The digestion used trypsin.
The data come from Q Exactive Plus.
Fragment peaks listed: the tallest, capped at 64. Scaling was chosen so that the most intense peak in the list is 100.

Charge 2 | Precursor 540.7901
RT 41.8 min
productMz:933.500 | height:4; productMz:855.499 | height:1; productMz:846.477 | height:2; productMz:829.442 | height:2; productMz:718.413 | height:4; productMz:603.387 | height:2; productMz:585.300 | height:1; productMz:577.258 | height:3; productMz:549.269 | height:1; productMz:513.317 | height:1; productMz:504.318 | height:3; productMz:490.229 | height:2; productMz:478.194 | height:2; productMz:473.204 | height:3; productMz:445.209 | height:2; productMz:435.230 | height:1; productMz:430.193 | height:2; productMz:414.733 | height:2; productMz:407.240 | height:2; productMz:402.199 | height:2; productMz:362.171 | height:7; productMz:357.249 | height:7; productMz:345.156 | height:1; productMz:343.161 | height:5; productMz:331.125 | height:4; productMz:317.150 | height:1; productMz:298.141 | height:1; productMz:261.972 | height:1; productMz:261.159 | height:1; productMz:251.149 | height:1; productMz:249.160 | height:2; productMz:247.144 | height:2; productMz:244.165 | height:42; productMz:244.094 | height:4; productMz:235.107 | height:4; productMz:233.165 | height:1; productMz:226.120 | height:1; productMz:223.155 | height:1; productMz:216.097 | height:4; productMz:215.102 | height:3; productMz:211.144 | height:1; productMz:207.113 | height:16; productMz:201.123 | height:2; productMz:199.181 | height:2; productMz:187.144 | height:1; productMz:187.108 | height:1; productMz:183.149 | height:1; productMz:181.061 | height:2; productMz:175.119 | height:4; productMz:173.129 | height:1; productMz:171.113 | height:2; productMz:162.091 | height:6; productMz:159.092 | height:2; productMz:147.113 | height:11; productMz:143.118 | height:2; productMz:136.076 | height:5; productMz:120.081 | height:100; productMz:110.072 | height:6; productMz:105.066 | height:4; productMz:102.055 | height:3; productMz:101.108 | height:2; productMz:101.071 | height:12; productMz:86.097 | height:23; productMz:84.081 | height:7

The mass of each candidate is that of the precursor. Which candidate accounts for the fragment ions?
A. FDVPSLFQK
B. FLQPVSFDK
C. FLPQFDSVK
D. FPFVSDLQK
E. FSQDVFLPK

Candidate E. Matched b and y ion counts: 3 for A, 3 for B, 3 for C, 2 for D and 11 for E.

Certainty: near certain
Annotated peaks: Imm-F 120.08, y2 244.17, Imm-L/I 86.10, a2 207.11, Imm-Q 101.07, y1 147.11, Imm-K-NH3 84.08, internal-DVF 362.17, y3 357.25, internal-QDV 343.16, b2 235.11, y6 718.41, internal-QD 244.09, internal-SQD 331.13, y8 933.50, internal-SQ 216.10, y4 504.32, internal-DV 215.10, b5 577.26, internal-SQDV 430.19, y7-NH3 829.44, internal-QDVF 490.23, y7 846.48, y5 603.39, Imm-K 101.11, y7-H2O++ 414.73, b4 478.19, internal-VF 247.14, b3-H2O 345.16, internal-DV-CO 187.11, internal-FL-CO 233.17, internal-LP-CO 183.15, a5 549.27, internal-FL 261.16, internal-LP 211.14